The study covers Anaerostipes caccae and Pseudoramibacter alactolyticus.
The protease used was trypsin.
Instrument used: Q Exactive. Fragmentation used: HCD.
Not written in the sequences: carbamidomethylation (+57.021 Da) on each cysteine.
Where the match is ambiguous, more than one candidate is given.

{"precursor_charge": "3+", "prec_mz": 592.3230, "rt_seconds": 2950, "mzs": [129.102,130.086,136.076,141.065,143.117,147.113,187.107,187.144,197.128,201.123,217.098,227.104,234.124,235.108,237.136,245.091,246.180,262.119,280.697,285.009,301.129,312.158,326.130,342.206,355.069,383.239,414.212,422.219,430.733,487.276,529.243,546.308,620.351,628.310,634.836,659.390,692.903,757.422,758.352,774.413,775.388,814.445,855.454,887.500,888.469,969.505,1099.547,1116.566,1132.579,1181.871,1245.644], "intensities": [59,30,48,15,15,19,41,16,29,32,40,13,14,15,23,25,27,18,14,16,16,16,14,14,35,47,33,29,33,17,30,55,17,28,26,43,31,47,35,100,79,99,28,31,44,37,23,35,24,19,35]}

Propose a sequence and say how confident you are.
#1 FNEIRDILDIYHVK - secure, 99%

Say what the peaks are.
y1-H2O at 129.102, y1-NH3 at 130.086, immonium Y at 136.076, y1 at 147.113, a2 at 234.124, int. HV at 237.136, b2-NH3 at 245.091, y2 at 246.180, b2 at 262.119, int. YH at 301.129, int. DIL at 342.206, y3 at 383.239, int. IYH at 414.212, int. DIYH at 529.243, y4 at 546.308, y5 at 659.390, y11²⁺ at 692.903, y12²⁺ at 757.422, b6-NH3 at 758.352, y6 at 774.413, y13²⁺ at 814.445, y7 at 887.500, b7 at 888.469, b9-NH3 at 1099.547, b9 at 1116.566

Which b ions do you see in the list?
b2, b7 and b9.

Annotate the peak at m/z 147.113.
That's y1 at m/z 147.113, in other words the last residue (K), charge 1+.

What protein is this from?
Uncharacterized protein (ANACAC_01692, B0MDP9, Anaerostipes caccae), residues 17 to 30.

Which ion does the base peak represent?
The ion y6 gives the peak at m/z 774.413; it corresponds to the last 6 residues (DIYHVK), charge 1+.